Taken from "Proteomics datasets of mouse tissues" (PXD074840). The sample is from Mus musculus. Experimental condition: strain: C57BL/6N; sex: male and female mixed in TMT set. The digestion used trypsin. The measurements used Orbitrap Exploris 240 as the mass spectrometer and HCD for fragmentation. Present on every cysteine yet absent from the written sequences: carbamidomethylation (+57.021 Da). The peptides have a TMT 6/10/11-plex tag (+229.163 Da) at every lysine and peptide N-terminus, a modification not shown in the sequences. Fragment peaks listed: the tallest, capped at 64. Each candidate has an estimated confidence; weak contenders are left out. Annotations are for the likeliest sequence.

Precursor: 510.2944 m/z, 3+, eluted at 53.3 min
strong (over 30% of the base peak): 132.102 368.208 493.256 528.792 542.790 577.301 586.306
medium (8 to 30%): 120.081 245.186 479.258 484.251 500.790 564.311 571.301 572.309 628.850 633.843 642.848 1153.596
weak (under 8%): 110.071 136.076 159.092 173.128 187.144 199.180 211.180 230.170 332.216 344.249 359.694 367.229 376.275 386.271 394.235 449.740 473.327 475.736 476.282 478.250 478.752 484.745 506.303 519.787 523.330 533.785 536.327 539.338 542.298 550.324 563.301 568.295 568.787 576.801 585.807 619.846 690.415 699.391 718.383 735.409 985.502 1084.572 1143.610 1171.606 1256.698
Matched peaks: 577.301 b8-H2O(2+); 586.306 b8(2+); 368.208 b4(2+); 493.256 b6(2+); 132.102 y1; 542.790 b7(2+); 572.309 y10(2+); 484.251 b6-H2O(2+); 633.843 b9-H2O(2+); 642.848 b9(2+); 1153.596 b8-H2O; 245.186 y2; 1171.606 b8; 110.071 imm(H); 449.740 b5(2+); 533.785 b7-H2O(2+); 484.745 b6-NH3(2+); 735.409 b4; 359.694 b4-NH3(2+); 386.271 b1; 1143.610 y10; 230.170 intact tag; 523.330 b2; 136.076 imm(Y); 985.502 b6; 506.303 b2-NH3; 1084.572 b7; 563.301 y10-H2O(2+); 718.383 b4-NH3; 699.391 b10(2+)
Proposed sequence: RHPDYSVSLLL
Match probability: 0.99
Could also be: none in contention
Precursor error: +0.1 ppm; Backbone bonds with an ion: 9 of 10; Source protein: Albumin (Alb, P07724); Organism: Mus musculus; Precursor neutral mass: 1527.861 Da; Peptide ends: one end was not made by the enzyme; Order not shown by the fragments: P3-D4